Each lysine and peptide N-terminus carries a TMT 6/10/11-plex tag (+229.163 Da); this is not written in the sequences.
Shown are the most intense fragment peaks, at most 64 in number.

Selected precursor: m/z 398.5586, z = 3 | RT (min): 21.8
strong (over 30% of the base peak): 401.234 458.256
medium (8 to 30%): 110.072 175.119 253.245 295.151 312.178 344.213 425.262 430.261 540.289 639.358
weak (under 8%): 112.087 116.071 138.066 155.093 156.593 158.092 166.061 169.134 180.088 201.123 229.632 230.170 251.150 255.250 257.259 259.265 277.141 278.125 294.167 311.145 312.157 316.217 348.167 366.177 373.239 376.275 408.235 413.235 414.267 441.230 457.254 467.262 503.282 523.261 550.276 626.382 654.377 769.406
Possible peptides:
- NGGPVDIHR | 0.99
Molecular formula: C48[13C]4H85N16[15N]O15
Identified fragments: 175.119 y1, 312.178 y2, 156.593 y2^2+, 425.262 y3, 540.289 y4, 639.358 y5, 344.213 b1, 401.234 b2, 458.256 b3, 654.377 b5, 769.406 b6, 158.092 y1-NH3, 294.167 y2-H2O, 295.151 y2-NH3, 408.235 y3-NH3, 523.261 y4-NH3, 441.230 b3-NH3, 316.217 a1, 373.239 a2, 430.261 a3, 626.382 a5, 251.150 int. IH, 312.157 int. PVD, 366.177 int. DIH, 110.072 immonium H, 112.087 immonium R-NH3, 230.170 intact tag

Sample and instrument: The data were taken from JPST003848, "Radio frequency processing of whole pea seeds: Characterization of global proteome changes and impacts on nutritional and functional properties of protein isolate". The sample analysed here came from Lathyrus oleraceus subsp. oleraceus. Sample details: material: seed protein isolate. enzyme=trypsin. The spectra were recorded on Q Exactive.